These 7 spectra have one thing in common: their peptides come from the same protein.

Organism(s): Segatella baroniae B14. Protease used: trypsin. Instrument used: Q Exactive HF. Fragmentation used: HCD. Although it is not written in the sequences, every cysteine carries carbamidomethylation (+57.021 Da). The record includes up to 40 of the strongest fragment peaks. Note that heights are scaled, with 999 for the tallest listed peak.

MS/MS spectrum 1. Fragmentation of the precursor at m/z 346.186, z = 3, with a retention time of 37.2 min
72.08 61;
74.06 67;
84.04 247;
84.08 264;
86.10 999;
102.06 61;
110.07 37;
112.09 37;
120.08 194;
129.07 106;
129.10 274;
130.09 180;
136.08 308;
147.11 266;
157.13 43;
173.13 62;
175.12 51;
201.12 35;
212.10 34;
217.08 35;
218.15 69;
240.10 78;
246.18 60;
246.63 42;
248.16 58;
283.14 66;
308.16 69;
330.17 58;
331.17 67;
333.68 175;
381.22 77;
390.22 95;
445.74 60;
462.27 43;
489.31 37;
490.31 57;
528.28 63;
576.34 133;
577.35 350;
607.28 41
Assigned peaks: 147.11 -> y1 +K | 74.06 -> y1^2 | 248.16 -> y2 +T | 333.68 -> y5^2 +RDF | 390.22 -> y6^2 +L | 129.10 -> y1-18 | 130.09 -> y1-17 | 381.22 -> y6-18^2 | 445.74 -> y7-17^2 | 240.10 -> b2-18 | 102.06 -> a1 | 84.04 -> Imm-E-18 | 84.08 -> Imm-K-17 | 86.10 -> Imm-L/I | 112.09 -> Imm-R-17 | 120.08 -> Imm-F
Proposed peptide: EQLRDFTK
Posterior probability: 98%

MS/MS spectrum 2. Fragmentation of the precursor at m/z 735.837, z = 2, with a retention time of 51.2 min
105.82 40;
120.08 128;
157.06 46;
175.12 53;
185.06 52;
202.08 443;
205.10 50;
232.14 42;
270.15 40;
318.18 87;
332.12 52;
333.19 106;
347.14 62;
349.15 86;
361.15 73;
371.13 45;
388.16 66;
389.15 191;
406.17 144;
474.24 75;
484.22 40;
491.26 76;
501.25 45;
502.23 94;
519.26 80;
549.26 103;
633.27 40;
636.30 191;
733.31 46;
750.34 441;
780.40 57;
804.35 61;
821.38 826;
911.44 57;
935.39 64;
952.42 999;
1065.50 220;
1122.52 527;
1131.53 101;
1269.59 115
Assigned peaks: 175.12 -> y1 +R | 232.14 -> y2 +G | 333.19 -> y3 +T | 549.26 -> y5 +SE | 636.30 -> y6 +S | 750.34 -> y7 +N | 821.38 -> y8 +A | 952.42 -> y9 +M | 1065.50 -> y10 +L | 1122.52 -> y11 +G | 1269.59 -> y12 +F | 202.08 -> b2 +SN | 349.15 -> b3 +F | 406.17 -> b4 +G | 519.26 -> b5 +L | 733.31 -> y7-17 | 804.35 -> y8-17 | 935.39 -> y9-17 | 185.06 -> b2-17 | 332.12 -> b3-17 | 388.16 -> b4-18 | 389.15 -> b4-17 | 501.25 -> b5-18 | 502.23 -> b5-17 | 633.27 -> b6-17 | 491.26 -> a5 | 205.10 -> int(FG) | 318.18 -> int(FGL) | 120.08 -> Imm-F
Proposed peptide: SNFGLMANSSETGR
Posterior probability: 99%

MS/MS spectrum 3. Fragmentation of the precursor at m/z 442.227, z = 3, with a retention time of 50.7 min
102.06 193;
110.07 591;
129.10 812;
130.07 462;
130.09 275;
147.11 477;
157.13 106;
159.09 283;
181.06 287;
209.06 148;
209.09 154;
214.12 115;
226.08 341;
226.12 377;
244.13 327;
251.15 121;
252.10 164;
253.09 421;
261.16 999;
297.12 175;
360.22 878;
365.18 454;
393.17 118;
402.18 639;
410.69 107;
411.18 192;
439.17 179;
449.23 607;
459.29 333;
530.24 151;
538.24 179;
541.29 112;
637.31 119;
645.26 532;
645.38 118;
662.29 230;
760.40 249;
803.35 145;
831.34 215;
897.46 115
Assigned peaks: 147.11 -> y1 +K | 261.16 -> y2 +N | 360.22 -> y3 +V | 459.29 -> y4 +V | 645.38 -> y5 +W | 760.40 -> y6 +D | 897.46 -> y7 +H | 449.23 -> y7^2 | 541.29 -> y9^2 +AI | 129.10 -> y1-18 | 130.09 -> y1-17 | 244.13 -> y2-17 | 226.08 -> b2-18 | 297.12 -> b3-18 | 662.29 -> b6-18 | 102.06 -> a1 | 214.12 -> int(VN) | 251.15 -> int(IH) | 253.09 -> int(HD) | 439.17 -> int(HDW) | 538.24 -> int(HDWV) | 110.07 -> Imm-H | 159.09 -> Imm-W
Proposed peptide: ENAIHDWVVNK
Posterior probability: 99%

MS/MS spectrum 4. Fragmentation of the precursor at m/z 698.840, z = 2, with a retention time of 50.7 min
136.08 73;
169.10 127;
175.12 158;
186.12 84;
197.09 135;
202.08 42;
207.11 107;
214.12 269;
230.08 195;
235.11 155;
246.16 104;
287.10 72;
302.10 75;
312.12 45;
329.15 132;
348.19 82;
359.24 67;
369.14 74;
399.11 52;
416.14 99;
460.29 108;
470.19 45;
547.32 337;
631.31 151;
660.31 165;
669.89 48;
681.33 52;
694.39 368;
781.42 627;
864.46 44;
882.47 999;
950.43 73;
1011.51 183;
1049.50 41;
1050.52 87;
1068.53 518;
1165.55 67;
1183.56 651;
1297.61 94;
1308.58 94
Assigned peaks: 175.12 -> y1 +R | 246.16 -> y2 +A | 359.24 -> y3 +L | 460.29 -> y4 +T | 547.32 -> y5 +S | 694.39 -> y6 +F | 781.42 -> y7 +S | 882.47 -> y8 +T | 1011.51 -> y9 +E | 1068.53 -> y10 +G | 1183.56 -> y11 +D | 1297.61 -> y12 +N | 214.12 -> b2 +VN | 329.15 -> b3 +D | 864.46 -> y8-18 | 1050.52 -> y10-18 | 1165.55 -> y11-18 | 197.09 -> b2-17 | 312.12 -> b3-17 | 369.14 -> b4-17 | 186.12 -> a2 | 202.08 -> int(ND-28) | 207.11 -> int(SF-28) | 230.08 -> int(ND) | 235.11 -> int(SF) | 287.10 -> int(NDG) | 302.10 -> int(DGE) | 416.14 -> int(NDGE)
Proposed peptide: VNDGETSFSTLAR
Posterior probability: 99%

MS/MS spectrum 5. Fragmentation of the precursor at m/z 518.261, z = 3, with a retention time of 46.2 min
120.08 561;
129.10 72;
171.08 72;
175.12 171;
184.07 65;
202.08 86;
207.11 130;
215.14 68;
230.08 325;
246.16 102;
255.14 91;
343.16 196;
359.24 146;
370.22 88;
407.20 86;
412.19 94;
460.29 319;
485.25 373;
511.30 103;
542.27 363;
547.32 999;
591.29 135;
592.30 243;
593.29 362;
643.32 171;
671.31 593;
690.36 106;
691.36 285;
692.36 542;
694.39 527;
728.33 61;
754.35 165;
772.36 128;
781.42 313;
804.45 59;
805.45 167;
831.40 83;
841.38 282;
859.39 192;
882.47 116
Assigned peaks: 175.12 -> y1 +R | 246.16 -> y2 +A | 359.24 -> y3 +L | 460.29 -> y4 +T | 547.32 -> y5 +S | 694.39 -> y6 +F | 781.42 -> y7 +S | 882.47 -> y8 +T | 370.22 -> b3 +RVN | 485.25 -> b4 +D | 542.27 -> b5 +G | 671.31 -> b6 +E | 772.36 -> b7 +T | 859.39 -> b8 +S | 120.08 -> b2-17^2 | 754.35 -> b7-18 | 841.38 -> b8-18 | 643.32 -> a6 | 831.40 -> a8 | 202.08 -> int(ND-28) | 215.14 -> int(TL) | 230.08 -> int(ND)
Proposed peptide: RVNDGETSFSTLAR
Posterior probability: 99%

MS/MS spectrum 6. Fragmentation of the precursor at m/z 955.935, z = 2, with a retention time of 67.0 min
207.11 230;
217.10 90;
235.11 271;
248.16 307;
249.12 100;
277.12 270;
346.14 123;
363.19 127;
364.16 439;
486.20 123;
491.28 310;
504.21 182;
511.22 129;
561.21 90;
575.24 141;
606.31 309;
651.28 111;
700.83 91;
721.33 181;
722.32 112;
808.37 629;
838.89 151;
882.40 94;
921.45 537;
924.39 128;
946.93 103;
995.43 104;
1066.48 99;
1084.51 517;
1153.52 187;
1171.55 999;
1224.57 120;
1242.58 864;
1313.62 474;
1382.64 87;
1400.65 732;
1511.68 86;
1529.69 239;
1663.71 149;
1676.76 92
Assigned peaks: 248.16 -> y2 +TK | 363.19 -> y3 +D | 491.28 -> y4 +K | 606.31 -> y5 +D | 721.33 -> y6 +D | 808.37 -> y7 +S | 921.45 -> y8 +L | 1084.51 -> y9 +Y | 1171.55 -> y10 +S | 1242.58 -> y11 +A | 1313.62 -> y12 +A | 1400.65 -> y13 +S | 700.83 -> y13^2 | 1529.69 -> y14 +E | 1676.76 -> y15 +F | 838.89 -> y15^2 | 882.40 -> y16^2 +S | 235.11 -> b2 +FS | 511.22 -> b4 +FE | 1663.71 -> b15 | 1224.57 -> y11-18 | 1382.64 -> y13-18 | 1511.68 -> y14-18 | 217.10 -> b2-18 | 651.28 -> b6-18 | 207.11 -> a2 | 946.93 -> precursor-18^2 | 249.12 -> int(FE-28) | 277.12 -> int(FE)
Proposed peptide: FSFESAASYLSDDKDTK
Posterior probability: 99%

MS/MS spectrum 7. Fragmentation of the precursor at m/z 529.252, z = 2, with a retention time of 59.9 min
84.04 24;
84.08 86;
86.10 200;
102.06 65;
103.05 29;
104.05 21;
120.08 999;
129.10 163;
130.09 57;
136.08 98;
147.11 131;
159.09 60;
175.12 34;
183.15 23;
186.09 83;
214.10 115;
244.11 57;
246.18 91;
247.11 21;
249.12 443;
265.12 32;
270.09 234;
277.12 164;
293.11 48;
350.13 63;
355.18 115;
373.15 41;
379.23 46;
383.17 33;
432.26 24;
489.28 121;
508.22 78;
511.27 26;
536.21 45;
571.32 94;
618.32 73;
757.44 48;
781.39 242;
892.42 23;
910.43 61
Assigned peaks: 147.11 -> y1 +K | 246.18 -> y2 +V | 432.26 -> y3 +W | 489.28 -> y4 +G | 618.32 -> y5 +E | 781.39 -> y6 +Y | 910.43 -> y7 +E | 277.12 -> b2 +FE | 129.10 -> y1-18 | 130.09 -> y1-17 | 892.42 -> y7-18 | 249.12 -> a2 | 244.11 -> int(GW) | 265.12 -> int(EY-28) | 293.11 -> int(EY) | 350.13 -> int(YEG) | 373.15 -> int(EGW) | 536.21 -> int(YEGW) | 84.04 -> Imm-E-18 | 84.08 -> Imm-K-17 | 102.06 -> Imm-E | 120.08 -> Imm-F | 136.08 -> Imm-Y | 159.09 -> Imm-W
Proposed peptide: FEYEGWVK
Posterior probability: 99%

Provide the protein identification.
Peptidyl-prolyl cis-trans isomerase family protein (PBR_2815, D8DZV4).

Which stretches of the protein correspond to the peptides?
EQLRDFTK (230-237), RVNDGETSFSTLAR (238-251), VNDGETSFSTLAR (239-251), FSFESAASYLSDDKDTK (349-365), SNFGLMANSSETGR (366-379), ENAIHDWVVNK (452-462), FEYEGWVK (479-486).

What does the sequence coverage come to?
72 of 486 amino acid residues (15%).